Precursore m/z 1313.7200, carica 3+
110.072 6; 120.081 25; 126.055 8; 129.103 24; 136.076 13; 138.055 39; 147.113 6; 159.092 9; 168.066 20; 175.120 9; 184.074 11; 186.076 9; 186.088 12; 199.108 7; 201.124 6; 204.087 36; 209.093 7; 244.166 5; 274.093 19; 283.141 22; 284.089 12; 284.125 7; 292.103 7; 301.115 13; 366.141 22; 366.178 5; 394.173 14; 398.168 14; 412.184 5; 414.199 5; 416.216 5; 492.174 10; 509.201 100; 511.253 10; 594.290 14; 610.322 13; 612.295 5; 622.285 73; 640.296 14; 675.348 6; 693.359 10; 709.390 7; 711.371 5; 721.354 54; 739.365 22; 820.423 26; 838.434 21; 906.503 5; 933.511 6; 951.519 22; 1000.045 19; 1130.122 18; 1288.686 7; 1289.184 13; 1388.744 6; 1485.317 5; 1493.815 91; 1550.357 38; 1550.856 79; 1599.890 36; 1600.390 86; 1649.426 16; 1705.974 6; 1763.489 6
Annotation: y1 147.113 | y2 244.166 | y30(2+) 1649.426 | y32(2+) 1763.489 | b4 414.199 | b7 739.365 | b8 838.434 | b9 951.519 | y1-H2O 129.103 | b7-H2O 721.354 | b8-H2O 820.423 | b9-H2O 933.511 | a7 711.371 | imm. H 110.072
Peptide call: QDAVN(deam)LPVIPGKSEKKLLPQTATKGDEEEVKHTIPK, uncertain
Neutral mass: 3938.138 Da

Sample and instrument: Sampled organism(s): Homo sapiens. Sample conditions: material: blood plasma; clinical group: obesity; extract: undepleted plasma digest. Fragment ions were generated by HCD.